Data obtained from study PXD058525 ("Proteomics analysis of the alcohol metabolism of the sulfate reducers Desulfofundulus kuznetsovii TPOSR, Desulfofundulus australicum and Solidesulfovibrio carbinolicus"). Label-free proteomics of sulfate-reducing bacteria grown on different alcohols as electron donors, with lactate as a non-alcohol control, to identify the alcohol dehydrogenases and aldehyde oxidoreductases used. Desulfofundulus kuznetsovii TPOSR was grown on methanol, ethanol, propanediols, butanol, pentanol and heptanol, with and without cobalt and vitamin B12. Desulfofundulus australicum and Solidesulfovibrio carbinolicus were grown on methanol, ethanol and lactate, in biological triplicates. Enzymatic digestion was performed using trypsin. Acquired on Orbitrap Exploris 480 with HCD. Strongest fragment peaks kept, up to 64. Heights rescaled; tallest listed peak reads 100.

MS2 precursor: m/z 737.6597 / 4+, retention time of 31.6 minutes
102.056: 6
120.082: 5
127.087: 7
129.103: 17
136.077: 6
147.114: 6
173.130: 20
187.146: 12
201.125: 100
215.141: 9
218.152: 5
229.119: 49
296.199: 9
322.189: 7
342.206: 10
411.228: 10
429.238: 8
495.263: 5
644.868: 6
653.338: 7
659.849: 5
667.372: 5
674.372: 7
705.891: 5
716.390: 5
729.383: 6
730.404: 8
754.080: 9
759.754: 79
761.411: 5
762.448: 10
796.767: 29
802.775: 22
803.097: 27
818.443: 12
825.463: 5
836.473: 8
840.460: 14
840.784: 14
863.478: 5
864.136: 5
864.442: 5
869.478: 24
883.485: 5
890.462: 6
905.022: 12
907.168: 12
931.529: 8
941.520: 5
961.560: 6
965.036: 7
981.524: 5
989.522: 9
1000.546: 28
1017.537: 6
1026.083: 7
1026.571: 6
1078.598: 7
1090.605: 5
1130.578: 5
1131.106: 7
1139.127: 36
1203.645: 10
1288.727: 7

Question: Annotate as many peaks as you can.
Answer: 102.056 is imm E, 120.082 is imm F, 129.103 is y1-H2O, 147.114 is y1, 201.125 is a2, 218.152 is y2, 229.119 is b2, 342.206 is b3, 411.228 is b4-H2O, 429.238 is b4, 644.868 is y12++, 759.754 is y20+++, 761.411 is y7, 802.775 is y21+++, 818.443 is y8, 836.473 is y15++, 840.460 is y22+++, 869.478 is y23+++, 905.022 is y16++, 907.168 is y24+++, 931.529 is y9, 961.560 is y17++, 1000.546 is b17-NH3++, 1026.083 is y18++, 1078.598 is y10, 1090.605 is y19++, 1139.127 is y20++, 1203.645 is y21++, 1288.727 is y12

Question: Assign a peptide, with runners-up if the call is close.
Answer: DILSIEPEELHQRVPLFIGSKNDVAK [almost certain]

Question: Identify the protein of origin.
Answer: Fructose-1,6-bisphosphatase class 1 (fbp, A0A4P6HQT0, Solidesulfovibrio carbinolicus), residues 301 to 326.

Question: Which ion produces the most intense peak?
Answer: The peak at m/z 201.125 belongs to a2, i.e. the first 2 residues (DI), charge 1+, minus CO.

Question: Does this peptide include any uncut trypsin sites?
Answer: missed=2; after R13 and K21.

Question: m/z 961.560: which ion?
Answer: That's y17++ at m/z 961.560, in other words the last 17 residues (LHQRVPLFIGSKNDVAK), charge 2+.